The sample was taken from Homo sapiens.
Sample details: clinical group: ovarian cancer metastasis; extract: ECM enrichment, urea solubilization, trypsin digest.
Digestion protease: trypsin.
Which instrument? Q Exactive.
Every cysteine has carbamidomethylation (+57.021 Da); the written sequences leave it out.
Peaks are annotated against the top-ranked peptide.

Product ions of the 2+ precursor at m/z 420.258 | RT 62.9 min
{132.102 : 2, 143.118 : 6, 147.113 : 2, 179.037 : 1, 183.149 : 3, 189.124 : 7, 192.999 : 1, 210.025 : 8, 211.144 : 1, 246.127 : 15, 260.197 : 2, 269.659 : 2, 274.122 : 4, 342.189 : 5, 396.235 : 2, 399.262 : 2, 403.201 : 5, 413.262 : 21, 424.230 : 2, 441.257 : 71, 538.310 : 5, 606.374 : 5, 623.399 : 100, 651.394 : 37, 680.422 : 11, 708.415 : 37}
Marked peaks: {"132.102": "y1+ +I", "189.124": "y2+ +G", "399.262": "y4+ +PI", "342.189": "b4+", "441.257": "b5+ +V", "538.310": "b6+ +P", "269.659": "b6++", "651.394": "b7+ +I", "708.415": "b8+ +G", "424.230": "b5-NH3+", "413.262": "a5+", "623.399": "a7+", "680.422": "a8+", "183.149": "internal PI-CO", "211.144": "internal PI"}
Top candidate: RGGAVPIGI
Match probability: 99%
Next best: nothing close
Mods: none
Formula: C37H66N12O10
Matched intensity: 86%
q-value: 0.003
Species: Homo sapiens
Observed mass: 838.501 Da
Termini: one end was not made by the enzyme